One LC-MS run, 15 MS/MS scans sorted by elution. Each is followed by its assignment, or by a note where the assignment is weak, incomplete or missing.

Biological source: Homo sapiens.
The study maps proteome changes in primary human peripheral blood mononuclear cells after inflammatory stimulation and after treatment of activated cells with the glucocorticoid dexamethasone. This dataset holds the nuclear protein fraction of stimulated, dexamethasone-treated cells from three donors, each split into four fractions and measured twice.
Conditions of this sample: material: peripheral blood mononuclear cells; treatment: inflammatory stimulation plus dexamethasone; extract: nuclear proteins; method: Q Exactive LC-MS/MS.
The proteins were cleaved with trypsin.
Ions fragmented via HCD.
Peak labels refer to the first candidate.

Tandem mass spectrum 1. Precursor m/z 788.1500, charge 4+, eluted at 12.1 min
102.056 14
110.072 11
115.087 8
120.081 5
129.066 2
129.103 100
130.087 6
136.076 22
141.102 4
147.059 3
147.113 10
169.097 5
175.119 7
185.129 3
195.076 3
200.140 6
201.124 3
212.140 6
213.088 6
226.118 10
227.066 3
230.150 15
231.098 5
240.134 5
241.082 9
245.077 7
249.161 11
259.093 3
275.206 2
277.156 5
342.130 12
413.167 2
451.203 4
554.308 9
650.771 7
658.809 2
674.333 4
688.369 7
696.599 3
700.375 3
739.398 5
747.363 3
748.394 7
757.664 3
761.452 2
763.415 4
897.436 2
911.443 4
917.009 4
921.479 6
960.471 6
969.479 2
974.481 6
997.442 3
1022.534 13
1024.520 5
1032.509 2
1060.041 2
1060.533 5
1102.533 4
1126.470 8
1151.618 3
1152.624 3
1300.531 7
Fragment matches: 147.113: y1 +K, 763.415: y6, 921.479: y8 +SA, 1022.534: y9 +T, 688.369: y12^2 +PQK, 960.471: y17^2, 1024.520: y18^2 +K, 1060.041: y19^2 +A, 897.436: y25^3, 230.150: b2 +TK, 1102.533: b11, 129.103: y1-H2O, 130.087: y1-NH3, 212.140: b2-H2O, 451.203: b9-NH3^2, 102.056: imm E, 1060.533: y19^2 M+1
Top candidate: TKTENSGEALAKVEDSNPQKTSATKNC[Carbamidomethyl]LK
P(correct): 0.90
Mass error: +1.2 ppm

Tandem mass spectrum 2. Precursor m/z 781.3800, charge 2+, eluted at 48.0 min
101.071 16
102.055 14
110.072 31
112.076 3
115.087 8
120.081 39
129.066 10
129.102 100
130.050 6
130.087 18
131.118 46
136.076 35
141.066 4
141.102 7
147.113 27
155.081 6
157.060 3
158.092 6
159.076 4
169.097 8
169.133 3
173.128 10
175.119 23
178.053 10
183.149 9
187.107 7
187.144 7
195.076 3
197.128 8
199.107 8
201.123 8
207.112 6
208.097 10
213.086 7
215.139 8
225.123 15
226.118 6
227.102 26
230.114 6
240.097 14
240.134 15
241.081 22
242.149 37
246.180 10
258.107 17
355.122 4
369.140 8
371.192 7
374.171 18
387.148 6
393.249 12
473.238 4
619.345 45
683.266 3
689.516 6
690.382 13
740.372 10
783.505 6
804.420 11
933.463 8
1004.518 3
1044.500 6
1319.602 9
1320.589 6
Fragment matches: 147.113: y1 +K, 246.180: y2 +V, 393.249: y3 +F, 619.345: y5 +PE, 690.382: y6 +A, 804.420: y7 +N, 933.463: y8 +E, 1319.602: y11 +EEQ, 242.149: b2 +LQ, 371.192: b3 +E, 129.102: y1-H2O, 130.087: y1-NH3, 1044.500: y9-NH3, 225.123: b2-NH3, 369.140: internal QEE-H2O, 374.171: internal PEF, 387.148: internal QEE, 473.238: internal PEFV, 101.071: imm Q, 102.055: imm E, 120.081: imm F
Top candidate: LQEEQENAPEFVK with an M+1 precursor
P(correct): 0.90

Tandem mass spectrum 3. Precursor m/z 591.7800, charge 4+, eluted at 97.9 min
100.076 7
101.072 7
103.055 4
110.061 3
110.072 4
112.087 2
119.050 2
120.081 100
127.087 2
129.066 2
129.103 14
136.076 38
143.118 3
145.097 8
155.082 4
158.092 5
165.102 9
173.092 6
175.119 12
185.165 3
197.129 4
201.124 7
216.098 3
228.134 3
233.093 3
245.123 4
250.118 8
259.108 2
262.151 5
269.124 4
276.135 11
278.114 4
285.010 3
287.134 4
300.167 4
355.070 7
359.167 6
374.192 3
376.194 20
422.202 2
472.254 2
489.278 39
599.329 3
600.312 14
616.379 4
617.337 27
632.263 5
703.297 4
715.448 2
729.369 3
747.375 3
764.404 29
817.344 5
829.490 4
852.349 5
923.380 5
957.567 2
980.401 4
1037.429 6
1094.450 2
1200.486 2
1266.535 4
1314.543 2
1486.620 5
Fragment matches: 175.119: y1 +R, 262.151: y2 +S, 376.194: y3 +N, 489.278: y4 +I, 617.337: y5 +Q, 764.404: y6 +F, 173.092: b2 +AT, 287.134: b3 +N, 1266.535: b12, 1486.620: b14 +YG, 158.092: y1-NH3, 245.123: y2-NH3, 359.167: y3-NH3, 472.254: y4-NH3, 599.329: y5-H2O, 600.312: y5-NH3, 300.167: y5-H2O^2, 747.375: y6-NH3, 374.192: y6-NH3^2, 155.082: b2-H2O, 269.124: b3-H2O, 145.097: a2, 129.066: internal AG, 216.098: internal TN, 228.134: internal IN, 250.118: internal NY-CO, 276.135: internal FQ, 278.114: internal NY, 101.072: imm Q, 112.087: imm R-NH3, 120.081: imm F, 136.076: imm Y
Top candidate: ATNYNAGDRSTDYGIFQINSR with an M+1 precursor
P(correct): 0.90

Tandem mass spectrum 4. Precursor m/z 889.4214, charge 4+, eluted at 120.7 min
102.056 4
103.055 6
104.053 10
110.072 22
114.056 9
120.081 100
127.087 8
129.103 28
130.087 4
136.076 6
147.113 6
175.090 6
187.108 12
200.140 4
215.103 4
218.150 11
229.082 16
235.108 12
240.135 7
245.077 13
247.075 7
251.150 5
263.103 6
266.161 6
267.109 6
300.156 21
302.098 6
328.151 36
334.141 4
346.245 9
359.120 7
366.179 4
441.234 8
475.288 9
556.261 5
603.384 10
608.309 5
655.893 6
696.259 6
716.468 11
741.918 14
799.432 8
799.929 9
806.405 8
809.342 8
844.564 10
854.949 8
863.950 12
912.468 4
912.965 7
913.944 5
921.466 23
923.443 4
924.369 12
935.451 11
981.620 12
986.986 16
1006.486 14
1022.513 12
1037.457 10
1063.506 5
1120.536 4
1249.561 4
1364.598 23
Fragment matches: 147.113: y1 +K, 218.150: y2 +A, 346.245: y3 +K, 475.288: y4 +E, 603.384: y5 +K, 716.468: y6 +L, 844.564: y7 +K, 981.620: y8 +H, 655.893: y11^2 +ESI, 741.918: y13^2 +GD, 799.432: y14^2 +D, 863.950: y15^2 +E, 921.466: y16^2 +D, 986.986: y17^2 +M, 1022.513: y18^2 +A, 114.056: b1 +[Acetyl]-A, 229.082: b2 +D, 328.151: b3 +V, 441.234: b4 +L, 556.261: b5 +D, 806.405: b7 +LH, 935.451: b8 +E, 1006.486: b9 +A, 1063.506: b10 +G, 1120.536: b11 +G, 1249.561: b12 +E, 1364.598: b13 +D, 129.103: y1-H2O, 130.087: y1-NH3, 200.140: y2-H2O, 854.949: y15-H2O^2, 912.468: y16-H2O^2, 300.156: a3, 187.108: internal DV-CO, 215.103: internal DV, 235.108: internal DF-CO, 245.077: internal ED, 247.075: internal MD, 251.150: internal LH, 263.103: internal DF, 266.161: internal HK, 267.109: internal HE, 302.098: internal GED, 334.141: internal DFA, 359.120: internal GGED, 366.179: internal DLH, 102.056: imm E, 104.053: imm M, 110.072: imm H, 120.081: imm F, 799.929: y14^2 M+1, 912.965: y16-H2O^2 M+1
Top candidate: [Acetyl]-ADVLDLHEAGGEDFAMDEDGDESIHKLKEKAK
P(correct): 0.99
Mass error: +1.3 ppm

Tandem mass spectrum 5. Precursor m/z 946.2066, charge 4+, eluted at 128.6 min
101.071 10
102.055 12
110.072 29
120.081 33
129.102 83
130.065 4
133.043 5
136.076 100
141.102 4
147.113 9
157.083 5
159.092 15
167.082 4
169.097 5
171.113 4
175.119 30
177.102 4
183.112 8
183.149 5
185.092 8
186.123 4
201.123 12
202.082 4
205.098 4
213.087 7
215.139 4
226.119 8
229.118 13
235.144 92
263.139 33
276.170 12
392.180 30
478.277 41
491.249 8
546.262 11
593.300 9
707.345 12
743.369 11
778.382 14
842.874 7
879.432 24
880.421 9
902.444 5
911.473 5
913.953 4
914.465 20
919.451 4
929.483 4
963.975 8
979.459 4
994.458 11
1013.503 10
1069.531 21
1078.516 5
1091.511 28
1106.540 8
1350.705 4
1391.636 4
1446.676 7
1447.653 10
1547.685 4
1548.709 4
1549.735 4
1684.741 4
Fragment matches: 175.119: y1 +R, 478.277: y4 +GFV, 593.300: y5 +D, 707.345: y6 +N, 778.382: y7 +A, 879.432: y8 +T, 994.458: y9 +D, 1091.511: y10 +P, 546.262: y10^2, 1446.676: y14, 1547.685: y15 +T, 1684.741: y16 +H, 842.874: y16^2, 263.139: b2 +YV, 392.180: b3 +E, 491.249: b4 +V, 235.144: a2, 167.082: internal SP-H2O, 177.102: internal GF-CO, 185.092: internal SP, 201.123: internal VE-CO, 202.082: internal SN, 205.098: internal GF, 213.087: internal PD, 229.118: internal VE, 276.170: internal FK, 102.055: imm E, 110.072: imm H, 120.081: imm F, 136.076: imm Y, 159.092: imm W
Top candidate: YVEVFKSNNVEM[Oxidation]DWVLKHTGPNSPDTANDGFVR
P(correct): 0.90
Mass error: +3.5 ppm

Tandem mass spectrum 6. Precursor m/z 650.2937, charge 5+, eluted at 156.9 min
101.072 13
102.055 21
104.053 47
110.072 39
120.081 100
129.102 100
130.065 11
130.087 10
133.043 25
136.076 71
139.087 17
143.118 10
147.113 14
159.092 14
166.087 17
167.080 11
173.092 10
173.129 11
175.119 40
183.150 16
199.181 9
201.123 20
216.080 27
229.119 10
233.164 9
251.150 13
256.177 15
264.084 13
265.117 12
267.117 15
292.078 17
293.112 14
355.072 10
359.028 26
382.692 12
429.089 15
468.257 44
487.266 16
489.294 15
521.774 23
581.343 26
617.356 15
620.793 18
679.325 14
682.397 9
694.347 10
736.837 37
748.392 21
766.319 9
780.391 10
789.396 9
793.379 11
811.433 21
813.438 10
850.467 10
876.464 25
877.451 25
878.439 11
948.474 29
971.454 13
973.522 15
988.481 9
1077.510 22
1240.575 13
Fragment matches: 175.119: y1 +R, 489.294: y3 +WK, 617.356: y4 +Q, 748.392: y5 +M, 948.474: y7 +AE, 1077.510: y8 +E, 1240.575: y9 +Y, 620.793: y9^2, 256.177: b2 +RV, 468.257: b4 +PD, 581.343: b5 +I, 811.433: b7 +TE, 971.454: b8 +C[Carbamidomethyl], 679.325: b11^2 +KEE, 736.837: b12^2 +D, 793.379: b13^2 +I, 120.081: b2-NH3^2, 201.123: internal DI-CO, 229.119: internal DI, 264.084: internal MC[Carbamidomethyl]-CO, 265.117: internal YE-CO, 292.078: internal MC[Carbamidomethyl], 293.112: internal YE, 101.072: imm Q, 102.055: imm E, 104.053: imm M, 133.043: imm C(cam), 136.076: imm Y, 159.092: imm W
Top candidate: RVPDITEC[Carbamidomethyl]KEEDIMC[Carbamidomethyl]MYEAEMQWKR
P(correct): 0.99
Mass error: +1.4 ppm

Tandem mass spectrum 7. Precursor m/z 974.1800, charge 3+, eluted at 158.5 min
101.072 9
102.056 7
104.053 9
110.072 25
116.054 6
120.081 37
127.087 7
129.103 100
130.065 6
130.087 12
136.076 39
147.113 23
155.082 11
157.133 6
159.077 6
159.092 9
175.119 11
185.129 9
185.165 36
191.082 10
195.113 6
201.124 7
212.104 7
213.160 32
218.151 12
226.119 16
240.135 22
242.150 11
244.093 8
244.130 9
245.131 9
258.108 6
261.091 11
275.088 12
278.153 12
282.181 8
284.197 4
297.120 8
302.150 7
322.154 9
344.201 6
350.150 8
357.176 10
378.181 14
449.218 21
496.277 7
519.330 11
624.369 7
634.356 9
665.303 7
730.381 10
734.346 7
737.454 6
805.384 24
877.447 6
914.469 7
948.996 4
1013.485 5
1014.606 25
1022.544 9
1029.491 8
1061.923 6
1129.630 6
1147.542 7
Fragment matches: 147.113: y1 +K, 278.153: y2 +M, 519.330: y4 +KI, 634.356: y5 +D, 1014.606: y9, 1129.630: y10 +D, 1022.544: y18^2, 213.160: b2 +VL, 344.201: b3 +M, 730.381: b6 +EKE, 877.447: b7 +F, 129.103: y1-H2O, 130.087: y1-NH3, 357.176: b6-NH3^2, 185.165: a2, 282.181: internal PLA, 284.197: internal LAV, 302.150: internal FPG, 449.218: internal FPGF, 496.277: internal PLAVD, 624.369: internal PLAVDK, 101.072: imm Q, 102.056: imm E, 104.053: imm M, 120.081: imm F
Top candidate: VLMEKEFPGFLEN[Deamidated]QKDPLAVDKIMK
P(correct): 0.55
Other possibilities: VLMEKEFPGFLENQ[Deamidated]KDPLAVDKIMK, probability 0.30
Positional isomers that this scan does not fully resolve.

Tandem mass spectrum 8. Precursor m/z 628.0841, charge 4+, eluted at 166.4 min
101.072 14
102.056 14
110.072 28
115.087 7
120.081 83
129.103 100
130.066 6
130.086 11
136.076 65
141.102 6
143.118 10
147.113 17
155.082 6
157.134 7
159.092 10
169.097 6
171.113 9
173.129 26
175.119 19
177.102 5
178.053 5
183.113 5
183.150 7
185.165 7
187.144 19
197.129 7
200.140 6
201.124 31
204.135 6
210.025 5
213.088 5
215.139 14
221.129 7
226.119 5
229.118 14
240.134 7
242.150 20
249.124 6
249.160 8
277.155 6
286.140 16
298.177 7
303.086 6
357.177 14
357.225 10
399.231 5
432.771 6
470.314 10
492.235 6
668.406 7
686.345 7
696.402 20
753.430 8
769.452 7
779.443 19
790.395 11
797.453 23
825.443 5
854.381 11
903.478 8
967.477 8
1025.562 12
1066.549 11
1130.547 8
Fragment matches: 147.113: y1 +K, 492.235: y4 +DTE, 967.477: y8, 1130.547: y9 +Y, 686.345: y12^2 +GAL, 201.124: b2 +SI, 357.225: b3 +R, 470.314: b4 +L, 696.402: b6 +PE, 797.453: b7 +T, 399.231: b7^2, 1025.562: b9 +ID, 129.103: y1-H2O, 130.086: y1-NH3, 130.066: y2-NH3^2, 790.395: y7-CH4SO, 903.478: y8-CH4SO, 1066.549: y9-CH4SO, 183.113: b2-H2O, 779.443: b7-H2O, 173.129: a2, 668.406: a6, 242.150: internal LGA, 286.140: internal DLG, 357.177: internal DLGA, 102.056: imm E, 136.076: imm Y
Top candidate: SIRLPETIDLGALYLSM[Oxidation]KDTEK
P(correct): 0.99
Mass error: -2.9 ppm

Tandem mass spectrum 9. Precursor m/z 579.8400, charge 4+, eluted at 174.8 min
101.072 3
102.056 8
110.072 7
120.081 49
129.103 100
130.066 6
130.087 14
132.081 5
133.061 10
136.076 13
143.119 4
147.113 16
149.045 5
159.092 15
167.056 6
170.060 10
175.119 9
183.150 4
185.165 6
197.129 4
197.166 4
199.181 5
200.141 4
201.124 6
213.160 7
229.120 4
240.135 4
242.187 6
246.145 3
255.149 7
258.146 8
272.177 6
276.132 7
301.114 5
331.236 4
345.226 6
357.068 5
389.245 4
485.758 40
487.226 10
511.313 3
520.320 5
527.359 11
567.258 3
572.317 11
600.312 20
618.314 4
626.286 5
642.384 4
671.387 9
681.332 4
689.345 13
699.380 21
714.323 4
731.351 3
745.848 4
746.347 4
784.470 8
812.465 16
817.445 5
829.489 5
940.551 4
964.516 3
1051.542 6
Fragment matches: 147.113: y1 +K, 389.245: y3 +IE, 618.314: y5 +ND, 689.345: y6 +A, 817.445: y7 +K, 964.516: y8 +F, 1051.542: y9 +S, 487.226: b5, 600.312: b6 +I, 699.380: b7 +V, 812.465: b8 +L, 940.551: b9 +K, 520.320: b10^2 +V, 129.103: y1-H2O, 130.087: y1-NH3, 258.146: y2-H2O, 130.066: y2-NH3^2, 511.313: b10-H2O^2, 572.317: a6, 671.387: a7, 784.470: a8, 301.114: internal AND, 102.056: imm E, 120.081: imm F
Top candidate: DRAGSIVLKVLISFKANDIEK
P(correct): 0.99
Mass error: +4.1 ppm

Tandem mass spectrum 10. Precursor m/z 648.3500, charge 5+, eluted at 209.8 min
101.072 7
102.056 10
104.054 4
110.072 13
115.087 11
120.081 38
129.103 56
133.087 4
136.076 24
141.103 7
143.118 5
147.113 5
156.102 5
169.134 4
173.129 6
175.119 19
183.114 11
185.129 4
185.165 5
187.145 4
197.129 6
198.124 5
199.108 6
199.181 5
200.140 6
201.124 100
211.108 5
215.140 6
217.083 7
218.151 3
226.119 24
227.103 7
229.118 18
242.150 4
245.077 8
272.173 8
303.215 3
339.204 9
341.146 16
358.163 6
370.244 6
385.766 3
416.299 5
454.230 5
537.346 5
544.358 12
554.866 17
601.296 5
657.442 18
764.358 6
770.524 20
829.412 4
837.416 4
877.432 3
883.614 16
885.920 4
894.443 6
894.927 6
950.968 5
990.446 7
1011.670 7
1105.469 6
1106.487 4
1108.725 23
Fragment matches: 175.119: y1 +R, 303.215: y2 +K, 416.299: y3 +L, 544.358: y4 +Q, 657.442: y5 +L, 770.524: y6 +L, 385.766: y6^2, 883.614: y7 +I, 1011.670: y8 +Q, 1108.725: y9 +P, 554.866: y9^2, 370.244: y9^3, 229.118: b2 +DL, 829.412: b7, 200.140: y3-NH3^2, 211.108: b2-H2O, 201.124: a2, 187.145: internal IT-CO, 197.129: internal IT-H2O, 198.124: internal PQ-CO, 199.108: internal TP, 215.140: internal IT, 217.083: internal DE-CO, 226.119: internal PQ, 227.103: internal PE, 242.150: internal QI, 245.077: internal DE, 339.204: internal LPQ, 358.163: internal LDE, 454.230: internal N[Deamidated]LPQ, 101.072: imm Q, 102.056: imm E, 136.076: imm Y
Top candidate: DLDELSRYPEDKITPEN[Deamidated]LPQILLQLKR
P(correct): 0.80
Other possibilities: DLDELSRYPEDKITPENLPQILLQLKR with an M+1 precursor, probability 0.10
The 1 Da shift has two readings: isotope or deamidation.

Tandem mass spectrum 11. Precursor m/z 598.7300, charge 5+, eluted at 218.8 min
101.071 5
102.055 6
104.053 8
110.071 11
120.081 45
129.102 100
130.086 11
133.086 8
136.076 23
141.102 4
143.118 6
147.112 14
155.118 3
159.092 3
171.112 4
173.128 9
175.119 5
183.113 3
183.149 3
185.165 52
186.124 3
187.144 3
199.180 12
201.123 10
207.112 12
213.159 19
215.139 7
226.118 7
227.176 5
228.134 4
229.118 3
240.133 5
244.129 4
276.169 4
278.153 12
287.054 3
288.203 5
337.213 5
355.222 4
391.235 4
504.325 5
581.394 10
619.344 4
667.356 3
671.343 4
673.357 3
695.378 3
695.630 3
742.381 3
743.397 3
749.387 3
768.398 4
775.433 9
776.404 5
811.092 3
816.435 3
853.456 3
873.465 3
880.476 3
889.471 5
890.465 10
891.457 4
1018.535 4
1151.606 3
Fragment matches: 147.112: y1 +K, 278.153: y2 +M, 391.235: y3 +L, 504.325: y4 +L, 619.344: y5 +D, 775.433: y7 +GV, 890.465: y8 +N[Deamidated], 667.356: y12^2, 816.435: y15^2 +AVQ, 880.476: y16^2 +K, 1151.606: y21^2, 213.159: b2 +VL, 129.102: y1-H2O, 130.086: y1-NH3, 185.165: a2, 101.071: imm Q, 102.055: imm E, 104.053: imm M, 120.081: imm F
Top candidate: VLISFKANDIEKAVQSLDKN[Deamidated]GVDLLMK
P(correct): 0.90
Mass error: -2.3 ppm

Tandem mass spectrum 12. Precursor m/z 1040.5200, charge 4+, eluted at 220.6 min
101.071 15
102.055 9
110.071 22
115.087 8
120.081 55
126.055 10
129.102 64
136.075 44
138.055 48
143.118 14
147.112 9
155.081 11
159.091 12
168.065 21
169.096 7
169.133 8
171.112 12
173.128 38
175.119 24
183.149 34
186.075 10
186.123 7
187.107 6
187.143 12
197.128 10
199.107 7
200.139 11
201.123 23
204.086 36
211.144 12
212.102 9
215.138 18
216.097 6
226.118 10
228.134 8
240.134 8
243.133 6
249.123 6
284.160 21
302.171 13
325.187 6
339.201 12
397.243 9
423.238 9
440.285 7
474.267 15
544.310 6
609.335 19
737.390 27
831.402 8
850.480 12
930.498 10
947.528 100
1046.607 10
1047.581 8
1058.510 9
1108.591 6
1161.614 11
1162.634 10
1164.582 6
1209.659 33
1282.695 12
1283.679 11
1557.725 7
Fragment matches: 175.119: y1 +R, 423.238: y3 +FT, 609.335: y5 +SV, 737.390: y6 +Q, 850.480: y7 +I, 947.528: y8 +P, 474.267: y8^2, 1046.607: y9 +V, 1161.614: y10 +D, 201.123: b2 +SI, 302.171: b3 +T, 930.498: y8-NH3, 284.160: b3-H2O, 397.243: b4-H2O, 544.310: b5-H2O, 173.128: a2, 169.096: internal SV-H2O, 169.133: internal VP-CO, 183.149: internal PI-CO, 187.107: internal SV, 187.143: internal IT-CO, 197.128: internal VP, 200.139: internal VQ-CO, 211.144: internal PI, 215.138: internal IT, 216.097: internal QS, 228.134: internal VQ, 243.133: internal EL, 249.123: internal FT, 339.201: internal PIQ, 101.071: imm Q, 102.055: imm E, 120.081: imm F, 136.075: imm Y
Top candidate: SITLFVQEDRAQLYIDC[Carbamidomethyl]EKMENAELDVPIQSVFTR with an M+1 precursor
P(correct): 0.85

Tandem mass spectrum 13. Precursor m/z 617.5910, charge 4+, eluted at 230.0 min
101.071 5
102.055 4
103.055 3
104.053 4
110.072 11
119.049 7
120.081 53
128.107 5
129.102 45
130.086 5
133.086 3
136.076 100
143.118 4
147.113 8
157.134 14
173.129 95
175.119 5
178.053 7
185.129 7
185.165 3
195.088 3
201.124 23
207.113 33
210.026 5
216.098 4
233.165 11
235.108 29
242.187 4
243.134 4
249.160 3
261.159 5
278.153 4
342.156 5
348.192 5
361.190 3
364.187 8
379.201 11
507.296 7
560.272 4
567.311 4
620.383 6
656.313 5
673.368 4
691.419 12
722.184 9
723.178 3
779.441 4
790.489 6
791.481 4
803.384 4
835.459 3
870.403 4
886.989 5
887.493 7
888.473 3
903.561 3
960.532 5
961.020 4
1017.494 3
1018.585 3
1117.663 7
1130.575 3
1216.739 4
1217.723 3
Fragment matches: 147.113: y1 +K, 278.153: y2 +M, 379.201: y3 +T, 507.296: y4 +K, 620.383: y5 +L, 691.419: y6 +A, 790.489: y7 +V, 903.561: y8 +I, 1018.585: y9 +D, 1117.663: y10 +V, 1216.739: y11 +V, 779.441: y14^2 +FGH, 886.989: y16^2 +SQ, 960.532: y17^2 +F, 201.124: b2 +SL, 364.187: b3 +Y, 129.102: y1-H2O, 130.086: y1-NH3, 361.190: y3-H2O, 173.129: a2, 157.134: internal AL-CO, 185.129: internal AL, 195.088: internal GH, 207.113: internal YA-CO, 216.098: internal SQ, 233.165: internal LF-CO, 235.108: internal YA, 242.187: internal LK, 261.159: internal LF, 342.156: internal FGH, 348.192: internal LYA, 101.071: imm Q, 104.053: imm M, 110.072: imm H, 120.081: imm F, 136.076: imm Y, 887.493: y16^2 M+1
Top candidate: SLYALFSQFGHVVDIVALKTMK
P(correct): 0.99
Mass error: +0.2 ppm

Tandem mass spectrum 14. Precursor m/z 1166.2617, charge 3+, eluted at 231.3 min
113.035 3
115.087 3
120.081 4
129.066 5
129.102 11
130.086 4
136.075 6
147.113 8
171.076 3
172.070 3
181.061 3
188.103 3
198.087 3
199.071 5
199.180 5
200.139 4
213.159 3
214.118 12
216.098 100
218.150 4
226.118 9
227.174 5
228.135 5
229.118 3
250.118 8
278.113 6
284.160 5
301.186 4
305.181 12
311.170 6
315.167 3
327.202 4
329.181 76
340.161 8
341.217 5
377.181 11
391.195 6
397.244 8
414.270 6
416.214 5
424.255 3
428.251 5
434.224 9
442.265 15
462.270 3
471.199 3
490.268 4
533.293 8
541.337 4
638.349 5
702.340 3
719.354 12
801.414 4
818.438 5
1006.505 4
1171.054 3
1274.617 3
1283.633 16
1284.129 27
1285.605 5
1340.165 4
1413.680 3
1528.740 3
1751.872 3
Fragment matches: 147.113: y1 +K, 218.150: y2 +A, 305.181: y3 +S, 434.224: y4 +E, 533.293: y5 +V, 719.354: y7 +GE, 1006.505: y10 +SSI, 1283.633: y23^2, 1340.165: y24^2 +L, 216.098: b2 +TN, 329.181: b3 +L, 442.265: b4 +I, 541.337: b5 +V, 818.438: b7 +NY, 129.102: y1-H2O, 130.086: y1-NH3, 200.139: y2-H2O, 416.214: y4-H2O, 1274.617: y23-H2O^2, 198.087: b2-H2O, 199.071: b2-NH3, 311.170: b3-H2O, 424.255: b4-H2O, 638.349: b6-NH3, 801.414: b7-NH3, 188.103: a2, 301.186: a3, 414.270: a4, 199.180: internal LI-CO, 213.159: internal IV, 214.118: internal VN, 226.118: internal PQ, 227.174: internal LI, 228.135: internal NL, 229.118: internal EV, 250.118: internal NY-CO, 278.113: internal NY, 327.202: internal IVN, 340.161: internal PQN, 341.217: internal NLI, 377.181: internal VNY, 391.195: internal NYL, 471.199: internal PQNM, 490.268: internal IVNY, 120.081: imm F, 136.075: imm Y, 1284.129: y23^2 M+1
Top candidate: TNLIVNYLPQNMTQDELRSLFSSIGEVESAK
P(correct): 0.90
Mass error: +2.2 ppm

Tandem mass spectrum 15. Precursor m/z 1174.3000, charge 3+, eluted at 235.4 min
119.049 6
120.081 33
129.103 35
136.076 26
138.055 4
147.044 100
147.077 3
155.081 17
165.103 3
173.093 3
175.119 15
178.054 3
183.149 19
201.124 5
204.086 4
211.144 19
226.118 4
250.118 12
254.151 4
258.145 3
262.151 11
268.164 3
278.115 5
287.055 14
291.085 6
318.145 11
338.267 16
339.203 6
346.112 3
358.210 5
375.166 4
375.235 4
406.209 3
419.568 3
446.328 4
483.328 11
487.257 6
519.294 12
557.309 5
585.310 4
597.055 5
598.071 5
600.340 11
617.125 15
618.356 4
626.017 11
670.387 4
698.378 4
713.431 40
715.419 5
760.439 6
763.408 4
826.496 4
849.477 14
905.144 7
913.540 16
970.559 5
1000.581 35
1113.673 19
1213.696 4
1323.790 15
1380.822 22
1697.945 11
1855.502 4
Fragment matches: 175.119: y1 +R, 262.151: y2 +S, 375.235: y3 +L, 713.431: y6 +PQL, 913.540: y8 +SL, 1000.581: y9 +S, 1113.673: y10 +I, 1323.790: y12 +PI, 1380.822: y13 +G, 1697.945: y16 +PGY, 849.477: y16^2, 278.115: b2 +NY, 406.209: b3 +K, 519.294: b4 +L, 618.356: b5 +V, 760.439: b7 +AA, 970.559: b9 +PL, 358.210: y3-NH3, 600.340: b5-H2O, 250.118: a2, 155.081: internal PG, 183.149: internal PL-CO, 201.124: internal IS, 211.144: internal PL, 226.118: internal PQ, 268.164: internal GPI, 318.145: internal PGY, 339.203: internal LPQ, 375.166: internal PGYG, 487.257: internal PLFE, 763.408: internal PLFELY, 120.081: imm F, 136.076: imm Y
Top candidate: NYKLVAAPLFELYDNAPGYGPIISSLPQLLSR with an M+1 precursor
P(correct): 0.65
Other possibilities: NYKLVAAPLFELYDN[Deamidated]APGYGPIISSLPQLLSR, probability 0.25
The 1 Da shift has two readings: isotope or deamidation.